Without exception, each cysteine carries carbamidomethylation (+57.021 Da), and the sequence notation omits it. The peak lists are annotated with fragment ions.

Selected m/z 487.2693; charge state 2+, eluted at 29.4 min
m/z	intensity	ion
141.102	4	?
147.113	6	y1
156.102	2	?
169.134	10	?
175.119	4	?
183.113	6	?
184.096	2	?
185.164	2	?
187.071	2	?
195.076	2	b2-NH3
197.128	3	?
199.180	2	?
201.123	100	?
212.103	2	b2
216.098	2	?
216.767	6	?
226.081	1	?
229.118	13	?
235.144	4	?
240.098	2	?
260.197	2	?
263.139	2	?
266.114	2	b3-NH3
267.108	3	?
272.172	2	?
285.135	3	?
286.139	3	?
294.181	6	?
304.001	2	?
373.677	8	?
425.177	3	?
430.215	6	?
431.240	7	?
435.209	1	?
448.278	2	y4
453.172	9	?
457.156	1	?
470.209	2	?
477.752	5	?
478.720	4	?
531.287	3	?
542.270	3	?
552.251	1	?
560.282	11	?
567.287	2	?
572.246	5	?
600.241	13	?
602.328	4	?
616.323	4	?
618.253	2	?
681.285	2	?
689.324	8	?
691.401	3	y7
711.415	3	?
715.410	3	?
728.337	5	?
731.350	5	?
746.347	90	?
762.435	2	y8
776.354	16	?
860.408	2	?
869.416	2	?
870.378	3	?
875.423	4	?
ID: NPASGVLTSK
Conf.: probable
Other possibilities: nothing close
PTMs: none
Monoisotopic mass: 972.5240 Da
Matched intensity: 4%
Protein: Zinc finger C2HC domain-containing protein 1A (ZC2HC1A, A4FUE7)
Protein positions: 249-258
Observed mass: 972.524 Da
Order not shown by the fragments: N1-P2, S4-V6, L7-S9
Further peaks fit a co-eluting peptide: DLGEEHFK (2+), giving b2 229.118, b3 286.139, y2 294.181, y3 431.240, y4 560.282, b6 681.285, y5 689.324, y6 746.347

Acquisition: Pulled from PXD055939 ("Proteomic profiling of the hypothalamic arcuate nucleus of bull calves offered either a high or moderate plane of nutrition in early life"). Sample source (organism): Bos taurus. The study asks how a high versus moderate plane of nutrition from 2 to 12 weeks of age affects the proteome of the hypothalamic arcuate nucleus in dairy bull calves, in the context of earlier reproductive development. Arcuate nucleus tissue was collected at 12 weeks of age from calves in both diet groups and analysed by label-free proteomics, alongside miRNA and mRNA sequencing. Sample details: material: hypothalamic arcuate nucleus. Proteins were cut into peptides with trypsin. The spectra come from Q Exactive HF, and fragmentation was by HCD.